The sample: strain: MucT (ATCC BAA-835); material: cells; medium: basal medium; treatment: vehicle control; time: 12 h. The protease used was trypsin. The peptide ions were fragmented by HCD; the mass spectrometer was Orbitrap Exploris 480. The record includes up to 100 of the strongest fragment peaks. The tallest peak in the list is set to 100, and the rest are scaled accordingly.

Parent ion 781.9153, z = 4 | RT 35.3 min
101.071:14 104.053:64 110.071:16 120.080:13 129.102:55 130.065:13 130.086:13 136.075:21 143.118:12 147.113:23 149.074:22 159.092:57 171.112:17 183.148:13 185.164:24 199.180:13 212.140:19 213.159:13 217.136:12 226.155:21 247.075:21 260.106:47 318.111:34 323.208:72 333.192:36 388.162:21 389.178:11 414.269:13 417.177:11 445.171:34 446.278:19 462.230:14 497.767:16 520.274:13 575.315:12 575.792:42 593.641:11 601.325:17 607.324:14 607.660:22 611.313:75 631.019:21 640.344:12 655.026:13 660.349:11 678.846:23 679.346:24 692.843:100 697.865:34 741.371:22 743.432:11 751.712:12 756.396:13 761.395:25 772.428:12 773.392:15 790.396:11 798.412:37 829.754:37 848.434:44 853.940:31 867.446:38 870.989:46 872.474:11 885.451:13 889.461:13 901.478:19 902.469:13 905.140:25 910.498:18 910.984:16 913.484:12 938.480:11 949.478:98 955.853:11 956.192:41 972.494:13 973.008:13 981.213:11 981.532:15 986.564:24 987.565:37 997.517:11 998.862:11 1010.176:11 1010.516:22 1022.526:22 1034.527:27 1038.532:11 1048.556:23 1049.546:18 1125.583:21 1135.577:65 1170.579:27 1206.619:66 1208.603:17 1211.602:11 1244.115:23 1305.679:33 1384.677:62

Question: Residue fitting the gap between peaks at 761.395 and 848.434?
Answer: For a gap of 87.039, the match is serine (S), with residue mass 87.032.

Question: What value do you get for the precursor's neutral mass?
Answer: Taking the proton mass 1.00728 off the m/z and then multiplying by 4 gives 3123.632 Da.

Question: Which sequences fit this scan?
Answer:
* MQQIVREHQAYPPKIVASVTSWELWK, probability 0.99

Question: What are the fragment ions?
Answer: y1 (147.113); y2 (333.192); y3 (446.278); y4 (575.315); y5 (761.395); y6 (848.434); y7 (949.478); y8 (1048.556); y9 (1135.577); y10 (1206.619); y11 (1305.679); y15++ (870.989); y24+++ (955.853); b2 (260.106); b3 (388.162); b7 (885.451); b8 (1022.526); b9++ (575.792); b10++ (611.313); b11 (1384.677); b11++ (692.843); b11+++ (462.230); b12++ (741.371); b14++ (853.940); b15++ (910.498); b15+++ (607.324); b16+++ (640.344); y1-H2O (129.102); y1-NH3 (130.086); b7-H2O (867.446); b15-H2O++ (901.478); int. VA-CO (143.118); int. VA (171.112); int. IV-CO (185.164); int. IV (213.159); int. PK (226.155); int. PPK (323.208); immonium Q (101.071); immonium M (104.053); immonium H (110.071); immonium Y (136.075); immonium W (159.092); b15+++ isotope (607.660)

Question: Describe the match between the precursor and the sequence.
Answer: Compared with the calculated m/z (781.9155), the error amounts to -0.2 ppm.